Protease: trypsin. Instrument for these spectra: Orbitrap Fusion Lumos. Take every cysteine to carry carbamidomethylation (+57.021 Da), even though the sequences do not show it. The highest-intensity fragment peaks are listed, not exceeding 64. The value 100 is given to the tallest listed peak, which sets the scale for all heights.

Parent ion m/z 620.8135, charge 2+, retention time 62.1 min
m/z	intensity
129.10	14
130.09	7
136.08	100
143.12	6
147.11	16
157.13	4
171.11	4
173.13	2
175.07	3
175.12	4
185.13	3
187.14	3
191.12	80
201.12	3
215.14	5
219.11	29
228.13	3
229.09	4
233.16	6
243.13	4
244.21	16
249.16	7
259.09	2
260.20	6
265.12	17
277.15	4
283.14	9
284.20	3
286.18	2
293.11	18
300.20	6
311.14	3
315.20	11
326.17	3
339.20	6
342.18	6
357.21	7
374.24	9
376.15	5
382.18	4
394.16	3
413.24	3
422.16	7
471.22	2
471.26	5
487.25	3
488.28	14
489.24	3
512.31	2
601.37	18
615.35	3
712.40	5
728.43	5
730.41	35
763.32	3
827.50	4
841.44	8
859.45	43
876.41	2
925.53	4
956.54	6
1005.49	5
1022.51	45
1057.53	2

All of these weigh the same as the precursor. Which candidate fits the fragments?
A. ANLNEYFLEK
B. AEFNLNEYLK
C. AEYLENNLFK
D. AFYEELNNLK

Choice D (AFYEELNNLK). Totals of matched b and y ions: 1 for A, 2 for B, 1 for C and 10 for D.

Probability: 0.99
Labelled peaks: y1-H2O (129.10); y1-NH3 (130.09); imm(Y) (136.08); y1 (147.11); a2 (191.12); internal EL-CO (215.14); b2 (219.11); internal LN (228.13); internal NN (229.09); internal EL (243.13); internal EE (259.09); y2 (260.20); internal YE-CO (265.12); internal FY-CO (283.14); internal YE (293.11); internal FY (311.14); internal LNN (342.18); y3-NH3 (357.21); y3 (374.24); b3 (382.18); internal YEE (422.16); internal ELNN (471.22); y4-NH3 (471.26); y4 (488.28); y5 (601.37); y6-H2O (712.40); y6 (730.41); y7-H2O (841.44); y7 (859.45); y8-NH3 (1005.49); y8 (1022.51)